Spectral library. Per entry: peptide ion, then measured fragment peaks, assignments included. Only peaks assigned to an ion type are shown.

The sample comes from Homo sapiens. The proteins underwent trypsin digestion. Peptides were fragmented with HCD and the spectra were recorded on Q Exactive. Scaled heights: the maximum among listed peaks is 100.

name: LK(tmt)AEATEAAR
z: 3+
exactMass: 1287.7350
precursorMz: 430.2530
masses: [230.170, 618.321, 471.349, 175.119, 317.193, 547.284, 173.092, 446.235, 201.087, 542.387, 747.362, 246.156, 671.430, 158.092, 300.167, 514.392, 818.401, 729.356, 428.225, 155.081, 643.433, 302.135, 558.341, 229.130, 231.098, 284.124, 588.334, 454.322, 203.103]
heights: [100, 48, 44, 43, 33, 30, 20, 17, 16, 15, 13, 10, 10, 10, 10, 9, 9, 5, 5, 5, 5, 4, 4, 4, 4, 4, 3, 3, 3]
assignment: ["intact tag", "y6", "b2", "y1", "y3", "y5", "internal AT", "y4", "internal AE", "b3", "y7", "y2", "b4", "y1-NH3", "y3-NH3", "a3", "y8", "y7-H2O", "y4-H2O", "internal AT-H2O", "a4", "internal EAT", "internal K(tmt)AE", "y2-NH3", "internal TE", "internal EAT-H2O", "y9^2", "b2-NH3", "internal TE-CO"]
Probability correct: 99%

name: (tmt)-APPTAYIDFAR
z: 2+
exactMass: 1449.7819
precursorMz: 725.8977
masses: [230.170, 175.119, 393.224, 1150.590, 273.212, 136.076, 301.207, 120.081, 1053.535, 667.397, 158.092, 855.436, 575.797, 784.394, 956.481, 621.337, 508.253, 296.160, 830.463, 530.261, 1058.578]
heights: [100, 32, 28, 24, 22, 22, 21, 16, 10, 7, 7, 7, 6, 6, 5, 5, 4, 4, 4, 2, 2]
assignment: ["intact tag", "y1", "y3", "y10", "a1", "imm. Y", "b1", "imm. F", "y9", "b5", "y1-NH3", "y7", "y10^2", "y6", "y8", "y5", "y4", "internal PPT", "b6", "internal PPTAY", "b8"]
Probability correct: 99%

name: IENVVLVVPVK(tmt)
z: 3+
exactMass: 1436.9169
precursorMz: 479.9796
masses: [572.397, 376.275, 475.344, 230.170, 169.133, 357.177, 286.702, 456.245, 555.314, 343.161, 313.187, 213.160, 243.134, 538.287, 442.229, 214.119, 244.092, 428.250, 312.228, 186.124, 325.150, 185.165, 668.398, 426.270, 215.139, 197.128, 671.467, 226.082, 651.373, 199.144, 527.319, 439.218]
heights: [100, 93, 53, 25, 20, 20, 20, 20, 17, 14, 14, 13, 12, 10, 10, 10, 9, 9, 9, 9, 7, 7, 6, 5, 5, 5, 4, 4, 4, 4, 3, 2]
assignment: ["y3", "y1", "y2", "intact tag", "internal VP-CO", "b3", "y3^2", "b4", "b5", "internal ENV", "internal NVV", "internal VL", "b2", "b5-NH3", "internal ENVV", "internal NV", "internal EN", "a4", "internal VVL", "internal NV-CO", "internal ENV-H2O", "internal VL-CO", "b6", "internal NVVL", "a2", "internal VP", "y4", "internal EN-H2O", "b6-NH3", "internal VV", "a5", "b4-NH3"]
Probability correct: 99%

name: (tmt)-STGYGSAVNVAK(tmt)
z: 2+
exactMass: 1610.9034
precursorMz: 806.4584
masses: [230.170, 376.276, 447.313, 1066.532, 853.423, 952.495, 660.423, 610.339, 638.336, 317.202, 782.387, 475.270, 974.586, 1165.607, 418.249, 759.492, 546.382, 797.455, 924.500, 1236.639, 825.428, 695.358, 754.394, 390.255, 289.206]
heights: [100, 71, 49, 45, 44, 36, 31, 27, 25, 25, 24, 22, 19, 17, 17, 17, 17, 9, 9, 8, 8, 7, 5, 5, 5]
assignment: ["intact tag", "y1", "y2", "b9", "b7", "b8", "y4", "a4", "b4", "b1", "b6", "b3", "y8", "b10", "b2", "y5", "y3", "precursor-H2O^2", "a8", "b11", "a7", "b5", "a6", "a2", "a1"]
Probability correct: 99%

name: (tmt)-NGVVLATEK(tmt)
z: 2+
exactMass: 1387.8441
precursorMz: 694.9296
masses: [230.170, 500.303, 599.371, 401.235, 472.308, 376.275, 712.454, 790.485, 677.404, 344.213, 606.366, 783.493, 889.556, 505.317, 686.415, 1045.647, 316.218, 1013.585, 571.377, 884.542, 373.240, 684.459, 995.573, 483.278, 659.392, 685.923]
heights: [100, 62, 61, 47, 44, 42, 38, 37, 34, 29, 25, 25, 25, 21, 17, 12, 10, 9, 8, 7, 7, 3, 3, 3, 3, 2]
assignment: ["intact tag", "b3", "b4", "b2", "a3", "y1", "b5", "y5", "y4", "b1", "y3", "b6", "y6", "y2", "precursor-NH3^2", "y8", "a1", "b8", "a4", "b7", "a2", "a5", "b8-H2O", "b3-NH3", "y4-H2O", "precursor-H2O^2"]
Probability correct: 99%

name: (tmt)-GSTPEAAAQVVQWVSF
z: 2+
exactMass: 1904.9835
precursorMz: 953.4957
masses: [843.442, 1042.536, 772.404, 914.479, 701.368, 1141.599, 159.092, 475.272, 230.170, 1240.673, 327.203, 414.214, 744.407, 1368.731, 673.374, 1014.540, 120.081, 298.139, 374.223, 299.172, 447.278, 271.140]
heights: [100, 94, 78, 72, 63, 40, 39, 39, 38, 22, 17, 15, 14, 9, 8, 8, 7, 6, 6, 6, 5, 5]
assignment: ["b7", "b9", "b6", "b8", "b5", "b10", "imm. W", "b3", "intact tag", "b11", "internal QVV", "internal VQW", "a6", "b12", "a5", "a9", "imm. F", "internal PEA", "b2", "internal AQV", "a3", "internal AAQ"]
Probability correct: 99%